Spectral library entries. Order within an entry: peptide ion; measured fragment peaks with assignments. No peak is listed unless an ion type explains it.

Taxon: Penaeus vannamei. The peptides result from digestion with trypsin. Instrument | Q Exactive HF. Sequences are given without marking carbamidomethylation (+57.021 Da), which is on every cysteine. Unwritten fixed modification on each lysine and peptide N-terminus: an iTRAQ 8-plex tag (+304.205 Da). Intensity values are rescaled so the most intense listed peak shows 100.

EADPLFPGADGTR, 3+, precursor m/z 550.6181
```
102.055;24 (E immonium)
175.119;37 (y1)
305.209;31 (tag ion)
333.189;38 (y3)
337.166;41 (y7 2+)
434.251;21 (b1)
576.271;38 (y6)
602.304;17 (b3-H2O)
620.312;100 (b3)
673.326;78 (y7)
717.364;18 (b4)
802.459;13 (a5)
820.396;12 (y8)
830.449;28 (b5)
```
Estimated probability: 99%

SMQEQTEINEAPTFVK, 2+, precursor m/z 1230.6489
```
392.243;30 (b1)
451.316;100 (y1)
523.283;19 (b2)
550.385;30 (y2)
651.342;36 (b3)
697.452;17 (y3)
752.391;9 (a4)
780.385;32 (b4)
895.555;65 (y5)
908.444;29 (b5)
966.601;18 (y6)
991.486;9 (b6-H2O)
1009.487;14 (b6)
1110.542;8 (a7)
1120.518;8 (b7-H2O)
1138.534;46 (b7)
1209.682;15 (y8)
1222.144;13 (prec-NH3 2+)
1251.619;29 (b8)
1322.766;8 (y9)
1365.655;16 (b9)
1494.705;27 (b10)
1565.742;32 (b11)
```
Estimated probability: 99%

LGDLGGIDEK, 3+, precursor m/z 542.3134
```
102.055;9 (E immonium)
305.208;22 (tag ion)
418.293;17 (b1)
451.315;100 (y1)
475.317;6 (b2)
562.353;9 (a3)
580.358;18 (y2)
590.341;48 (b3)
695.385;33 (y3)
703.428;9 (b4)
760.446;12 (b5)
817.472;46 (b6)
```
Estimated probability: 99%

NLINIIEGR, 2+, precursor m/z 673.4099
```
112.087;18 (R-NH3 immonium)
158.093;19 (y1-NH3)
175.119;77 (y1)
232.139;96 (y2)
341.219;18 (int LIN)
361.185;25 (y3)
419.252;100 (b1)
474.269;16 (y4)
504.347;21 (a2)
532.338;46 (b2)
645.426;24 (b3)
664.899;28 (prec-NH3 2+)
701.396;41 (y6)
759.465;44 (b4)
814.486;41 (y7)
872.555;20 (b5)
927.559;34 (y8)
```
Estimated probability: 99%